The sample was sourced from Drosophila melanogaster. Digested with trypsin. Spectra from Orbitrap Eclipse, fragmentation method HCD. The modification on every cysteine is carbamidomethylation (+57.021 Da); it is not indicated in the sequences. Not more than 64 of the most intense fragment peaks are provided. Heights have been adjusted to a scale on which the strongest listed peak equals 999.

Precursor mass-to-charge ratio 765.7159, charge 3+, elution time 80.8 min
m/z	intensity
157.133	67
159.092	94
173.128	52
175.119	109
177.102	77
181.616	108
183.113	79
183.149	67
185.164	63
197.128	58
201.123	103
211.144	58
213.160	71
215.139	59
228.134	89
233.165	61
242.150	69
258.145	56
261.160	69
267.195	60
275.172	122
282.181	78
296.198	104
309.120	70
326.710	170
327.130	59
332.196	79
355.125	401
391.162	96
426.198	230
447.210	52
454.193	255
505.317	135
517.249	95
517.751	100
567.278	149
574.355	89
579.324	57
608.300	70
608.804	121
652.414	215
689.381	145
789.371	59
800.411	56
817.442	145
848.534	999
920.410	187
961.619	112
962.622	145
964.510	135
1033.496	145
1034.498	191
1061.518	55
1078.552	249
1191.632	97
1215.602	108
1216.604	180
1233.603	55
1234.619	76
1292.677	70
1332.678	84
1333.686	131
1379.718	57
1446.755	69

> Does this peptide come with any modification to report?
Yes, it carries cyclisation to pyroglutamate on the N-terminus.

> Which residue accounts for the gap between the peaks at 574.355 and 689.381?
Between the peaks lies a gap of 115.026, matching aspartate (D), for which the residue mass is 115.027.

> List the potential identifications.
[Gln->pyro-Glu]-QAGDVLFAMSTLNFQDSVLGAK, 0.99

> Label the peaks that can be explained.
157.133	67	unassigned
159.092	94	unassigned
173.128	52	unassigned
175.119	109	unassigned
177.102	77	unassigned
181.616	108	unassigned
183.113	79	unassigned
183.149	67	unassigned
185.164	63	unassigned
197.128	58	unassigned
201.123	103	y2-NH3
211.144	58	unassigned
213.160	71	unassigned
215.139	59	unassigned
228.134	89	unassigned
233.165	61	unassigned
242.150	69	int. LGA
258.145	56	y3-NH3
261.160	69	unassigned
267.195	60	unassigned
275.172	122	y3
282.181	78	unassigned
296.198	104	unassigned
309.120	70	unassigned
326.710	170	unassigned
327.130	59	a4
332.196	79	int. LFA
355.125	401	b4
391.162	96	int. FQD
426.198	230	a5
447.210	52	unassigned
454.193	255	b5
505.317	135	unassigned
517.249	95	unassigned
517.751	100	unassigned
567.278	149	b6
574.355	89	y6
579.324	57	unassigned
608.300	70	unassigned
608.804	121	unassigned
652.414	215	unassigned
689.381	145	y7
789.371	59	unassigned
800.411	56	y8-NH3
817.442	145	y8
848.534	999	unassigned
920.410	187	unassigned
961.619	112	unassigned
962.622	145	unassigned
964.510	135	y9
1033.496	145	unassigned
1034.498	191	unassigned
1061.518	55	y10-NH3
1078.552	249	y10
1191.632	97	y11
1215.602	108	unassigned
1216.604	180	unassigned
1233.603	55	unassigned
1234.619	76	unassigned
1292.677	70	y12
1332.678	84	unassigned
1333.686	131	unassigned
1379.718	57	y13
1446.755	69	unassigned

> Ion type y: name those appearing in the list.
y3, y6, y7, y8, y9, y10, y11, y12 and y13.

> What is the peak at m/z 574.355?
m/z 574.355 represents y6, namely the last 6 residues (SVLGAK), charge 1+.